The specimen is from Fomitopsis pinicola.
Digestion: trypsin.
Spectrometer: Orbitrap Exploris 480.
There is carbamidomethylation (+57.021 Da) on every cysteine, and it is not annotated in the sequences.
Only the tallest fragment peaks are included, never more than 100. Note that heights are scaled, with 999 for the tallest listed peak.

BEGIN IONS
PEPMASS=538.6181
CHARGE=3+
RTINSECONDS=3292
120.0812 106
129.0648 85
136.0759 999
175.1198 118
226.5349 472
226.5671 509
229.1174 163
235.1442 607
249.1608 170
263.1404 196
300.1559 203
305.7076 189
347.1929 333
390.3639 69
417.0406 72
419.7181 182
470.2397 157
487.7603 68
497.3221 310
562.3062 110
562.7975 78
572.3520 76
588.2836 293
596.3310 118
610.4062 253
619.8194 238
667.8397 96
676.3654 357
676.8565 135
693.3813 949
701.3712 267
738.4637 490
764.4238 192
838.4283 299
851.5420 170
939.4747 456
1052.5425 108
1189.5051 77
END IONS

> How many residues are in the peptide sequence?
Peptide length = 14 residues.

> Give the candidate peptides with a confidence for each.
  VYLDALTHLNNGQR (prob. 99%)

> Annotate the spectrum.
136.0759 immonium Y, 175.1198 y1, 229.1174 LD internal, 235.1442 a2, 263.1404 b2, 300.1559 LDA internal, 419.7181 y7 2+, 470.2397 y8 2+, 562.3062 y10 2+, 588.2836 y5, 619.8194 y11 2+, 667.8397 y12-NH3 2+, 676.3654 y12 2+, 701.3712 y6, 838.4283 y7, 939.4747 y8, 1052.5425 y9
Probable second peptide in the scan: RLNLLQLAPGGHLGR, 3+, precursor 538.99. Ions: 497.3221 b4, 596.3310 y6, 610.4062 b5, 693.3813 y7, 738.4637 b6, 851.5420 b7